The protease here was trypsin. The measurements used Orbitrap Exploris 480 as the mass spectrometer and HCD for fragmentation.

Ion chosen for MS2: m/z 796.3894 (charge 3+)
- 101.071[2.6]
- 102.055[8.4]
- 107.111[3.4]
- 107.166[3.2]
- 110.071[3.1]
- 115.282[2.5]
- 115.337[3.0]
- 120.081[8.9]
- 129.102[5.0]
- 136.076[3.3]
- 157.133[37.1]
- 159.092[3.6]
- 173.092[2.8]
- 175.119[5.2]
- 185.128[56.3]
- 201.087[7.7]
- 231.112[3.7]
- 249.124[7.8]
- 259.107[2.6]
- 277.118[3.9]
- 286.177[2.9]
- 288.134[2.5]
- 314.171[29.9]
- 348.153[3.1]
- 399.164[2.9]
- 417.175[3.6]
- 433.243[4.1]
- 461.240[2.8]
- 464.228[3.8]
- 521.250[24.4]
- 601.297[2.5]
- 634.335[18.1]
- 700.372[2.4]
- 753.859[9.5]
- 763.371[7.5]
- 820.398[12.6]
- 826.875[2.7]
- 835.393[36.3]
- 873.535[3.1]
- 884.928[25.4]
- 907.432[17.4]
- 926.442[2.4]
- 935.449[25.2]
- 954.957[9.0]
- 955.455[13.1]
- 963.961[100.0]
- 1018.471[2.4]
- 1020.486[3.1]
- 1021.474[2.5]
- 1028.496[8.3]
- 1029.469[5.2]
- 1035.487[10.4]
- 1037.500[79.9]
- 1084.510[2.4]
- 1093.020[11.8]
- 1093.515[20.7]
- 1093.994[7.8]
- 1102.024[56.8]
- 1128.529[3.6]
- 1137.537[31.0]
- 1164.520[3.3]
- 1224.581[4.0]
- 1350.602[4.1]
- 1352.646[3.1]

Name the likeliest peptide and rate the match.
LAEFGTVYRWEQSGELGGMTR (99%)

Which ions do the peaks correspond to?
- 101.071: imm Q
- 102.055: imm E
- 120.081: imm F
- 136.076: imm Y
- 157.133: a2
- 159.092: imm W
- 173.092: internal AE-CO
- 175.119: y1
- 185.128: b2
- 201.087: internal AE
- 249.124: internal EF-CO
- 259.107: internal EF-H2O
- 277.118: internal EF
- 286.177: a3
- 314.171: b3
- 348.153: internal AEF
- 433.243: a4
- 461.240: b4
- 464.228: y4
- 521.250: y5
- 601.297: b6-H2O
- 634.335: y6
- 700.372: b7-H2O
- 753.859: y13(2+)
- 763.371: y7
- 820.398: y8
- 826.875: y14-NH3(2+)
- 835.393: y14(2+)
- 884.928: y15(2+)
- 907.432: y9
- 926.442: y16-H2O(2+)
- 935.449: y16(2+)
- 954.957: y17-H2O(2+)
- 955.455: y17-NH3(2+)
- 963.961: y17(2+)
- 1018.471: y10-NH3
- 1028.496: y18-H2O(2+)
- 1035.487: y10
- 1037.500: y18(2+)
- 1102.024: y19(2+)
- 1128.529: y20-H2O(2+)
- 1137.537: y20(2+)
- 1350.602: y12

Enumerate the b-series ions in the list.
b2, b3 and b4.

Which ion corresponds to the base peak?
The m/z 963.961 peak is y17(2+), meaning the last 17 residues (GTVYRWEQSGELGGMTR), charge 2+.

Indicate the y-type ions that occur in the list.
y1, y4, y5, y6, y7, y8, y9, y10, y12, y13, y14, y15, y16, y17, y18, y19 and y20.

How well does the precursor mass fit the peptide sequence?
A theoretical m/z of 796.3865 puts the error at +3.7 ppm.